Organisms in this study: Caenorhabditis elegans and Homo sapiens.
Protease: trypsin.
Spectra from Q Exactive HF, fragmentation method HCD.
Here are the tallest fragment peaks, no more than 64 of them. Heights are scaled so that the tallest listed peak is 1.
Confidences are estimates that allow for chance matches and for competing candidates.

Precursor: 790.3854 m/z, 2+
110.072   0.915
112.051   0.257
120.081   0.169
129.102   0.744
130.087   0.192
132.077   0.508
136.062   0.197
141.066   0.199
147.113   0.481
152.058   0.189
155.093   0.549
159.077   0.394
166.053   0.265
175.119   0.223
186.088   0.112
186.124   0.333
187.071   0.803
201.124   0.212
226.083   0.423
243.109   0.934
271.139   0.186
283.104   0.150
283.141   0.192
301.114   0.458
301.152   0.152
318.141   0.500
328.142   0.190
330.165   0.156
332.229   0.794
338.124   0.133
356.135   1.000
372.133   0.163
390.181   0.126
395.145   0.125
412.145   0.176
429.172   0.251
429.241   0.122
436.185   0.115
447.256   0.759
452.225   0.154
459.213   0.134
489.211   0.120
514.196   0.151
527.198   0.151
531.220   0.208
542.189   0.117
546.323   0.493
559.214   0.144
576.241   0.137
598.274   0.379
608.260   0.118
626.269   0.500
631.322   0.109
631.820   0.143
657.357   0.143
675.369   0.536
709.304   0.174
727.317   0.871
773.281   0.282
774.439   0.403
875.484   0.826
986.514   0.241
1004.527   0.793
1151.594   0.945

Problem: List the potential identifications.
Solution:
  GENQFETVEVDGKK | secure, 99%

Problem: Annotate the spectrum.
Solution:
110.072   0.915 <n/a>
112.051   0.257 <n/a>
120.081   0.169 <imm(F)>
129.102   0.744 <y1-H2O>
130.087   0.192 <y1-NH3>
132.077   0.508 <n/a>
136.062   0.197 <n/a>
141.066   0.199 <n/a>
147.113   0.481 <y1>
152.058   0.189 <n/a>
155.093   0.549 <n/a>
159.077   0.394 <a2>
166.053   0.265 <n/a>
175.119   0.223 <n/a>
186.088   0.112 <n/a>
186.124   0.333 <int(GK)>
187.071   0.803 <b2>
201.124   0.212 <int(TV)>
226.083   0.423 <n/a>
243.109   0.934 <int(NQ)>
271.139   0.186 <n/a>
283.104   0.150 <b3-H2O>
283.141   0.192 <n/a>
301.114   0.458 <b3>
301.152   0.152 <int(DGK)>
318.141   0.500 <n/a>
328.142   0.190 <n/a>
330.165   0.156 <int(ETV)>
332.229   0.794 <y3>
338.124   0.133 <n/a>
356.135   1.000 <n/a>
372.133   0.163 <n/a>
390.181   0.126 <n/a>
395.145   0.125 <n/a>
412.145   0.176 <b4-NH3>
429.172   0.251 <b4>
429.241   0.122 <n/a>
436.185   0.115 <n/a>
447.256   0.759 <y4>
452.225   0.154 <n/a>
459.213   0.134 <n/a>
489.211   0.120 <n/a>
514.196   0.151 <n/a>
527.198   0.151 <n/a>
531.220   0.208 <n/a>
542.189   0.117 <n/a>
546.323   0.493 <y5>
559.214   0.144 <b5-NH3>
576.241   0.137 <b5>
598.274   0.379 <n/a>
608.260   0.118 <n/a>
626.269   0.500 <n/a>
631.322   0.109 <y11-H2O 2+>
631.820   0.143 <y11-NH3 2+>
657.357   0.143 <y6-H2O>
675.369   0.536 <y6>
709.304   0.174 <n/a>
727.317   0.871 <n/a>
773.281   0.282 <n/a>
774.439   0.403 <y7>
875.484   0.826 <y8>
986.514   0.241 <y9-H2O>
1004.527   0.793 <y9>
1151.594   0.945 <y10>

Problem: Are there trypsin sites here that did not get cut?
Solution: The peptide has 1, after K13.

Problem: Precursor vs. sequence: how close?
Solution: Calculated m/z: 790.3836; error: +2.3 ppm.

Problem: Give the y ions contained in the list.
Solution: y1, y3, y4, y5, y6, y7, y8, y9 and y10.